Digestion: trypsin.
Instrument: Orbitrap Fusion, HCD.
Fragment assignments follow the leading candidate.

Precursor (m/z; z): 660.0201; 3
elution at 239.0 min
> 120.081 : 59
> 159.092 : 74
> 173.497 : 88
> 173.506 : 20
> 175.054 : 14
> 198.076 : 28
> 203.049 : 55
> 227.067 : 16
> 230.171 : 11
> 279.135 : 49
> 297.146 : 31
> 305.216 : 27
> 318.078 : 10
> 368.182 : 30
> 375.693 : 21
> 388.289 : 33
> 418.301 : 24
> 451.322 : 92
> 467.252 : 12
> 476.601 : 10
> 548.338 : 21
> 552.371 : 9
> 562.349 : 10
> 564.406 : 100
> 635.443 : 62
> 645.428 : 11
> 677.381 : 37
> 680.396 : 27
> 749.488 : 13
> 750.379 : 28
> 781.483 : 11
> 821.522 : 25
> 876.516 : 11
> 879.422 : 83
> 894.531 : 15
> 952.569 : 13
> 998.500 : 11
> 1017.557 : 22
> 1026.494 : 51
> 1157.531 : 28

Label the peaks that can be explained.
  451.322 y1 +K(+304.21)
  564.406 y2 +L
  635.443 y3 +A
  821.522 y4 +W
  952.569 y5 +M
  203.049 b1 +(+42.01)-C(+57.02)
  318.078 b2 +D
  750.379 b3 +K(+304.21)
  375.693 b3++
  879.422 b4 +E
  1026.494 b5 +F
  1157.531 b6 +M
  175.054 a1
  998.500 a5
  548.338 int. DK(+304.21)
  562.349 int. K(+304.21)E
  677.381 int. DK(+304.21)E
  120.081 immonium F
  159.092 immonium W
  305.216 intact tag

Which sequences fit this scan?
(+42.01)-C(+57.02)DK(+304.21)EFMWALK(+304.21) 0.99

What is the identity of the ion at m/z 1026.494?
You are looking at b5 at m/z 1026.494, which corresponds to the first 5 residues (CDKEF), charge 1+.

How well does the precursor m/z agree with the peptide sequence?
The calculated value is m/z 660.0189, and the resulting error is +1.8 ppm.

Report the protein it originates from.
Myotrophin (Mtpn, P62774), residues 2 to 11.